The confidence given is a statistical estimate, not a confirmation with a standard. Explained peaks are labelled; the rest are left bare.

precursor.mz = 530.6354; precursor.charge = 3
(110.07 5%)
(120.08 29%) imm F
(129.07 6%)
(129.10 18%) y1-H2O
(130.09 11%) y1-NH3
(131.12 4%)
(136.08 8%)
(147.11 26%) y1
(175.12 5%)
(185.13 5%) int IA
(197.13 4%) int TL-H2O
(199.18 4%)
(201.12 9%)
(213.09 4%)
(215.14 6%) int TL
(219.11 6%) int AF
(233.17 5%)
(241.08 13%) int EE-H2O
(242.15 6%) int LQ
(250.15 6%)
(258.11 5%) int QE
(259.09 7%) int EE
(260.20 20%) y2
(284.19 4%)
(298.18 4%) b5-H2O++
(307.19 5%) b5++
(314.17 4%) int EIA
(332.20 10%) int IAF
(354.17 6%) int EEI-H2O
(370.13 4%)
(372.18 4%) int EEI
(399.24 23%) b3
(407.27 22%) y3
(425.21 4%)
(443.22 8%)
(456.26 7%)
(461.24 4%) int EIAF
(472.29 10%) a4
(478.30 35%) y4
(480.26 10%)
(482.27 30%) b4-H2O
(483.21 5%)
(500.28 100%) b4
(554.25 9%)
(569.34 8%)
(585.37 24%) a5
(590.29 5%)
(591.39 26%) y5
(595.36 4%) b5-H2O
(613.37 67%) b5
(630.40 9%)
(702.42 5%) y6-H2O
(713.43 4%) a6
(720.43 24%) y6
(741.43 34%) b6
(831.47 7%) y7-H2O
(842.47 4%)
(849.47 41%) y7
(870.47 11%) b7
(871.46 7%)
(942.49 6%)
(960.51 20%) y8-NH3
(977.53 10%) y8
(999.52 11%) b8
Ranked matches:
1. RIETLQEEIAFLK (prob. 99%)
Modified residues: none; Formula: C72H120N18O22; Calculated mass: 1588.8825 Da; Mass error: +1.2 ppm; Share of listed intensity explained: 83%; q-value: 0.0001; Source protein: Desmin b (desmb, Q05AI8); Protein positions: 230-242; Taxon: Danio rerio; Order not shown by the fragments: R1-E3

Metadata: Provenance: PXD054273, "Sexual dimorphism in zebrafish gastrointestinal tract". The sample material stems from Danio rerio. The sample: material: gastrointestinal tract. The proteins had been digested by trypsin. Precursors were fragmented using HCD; instrument: Q Exactive HF.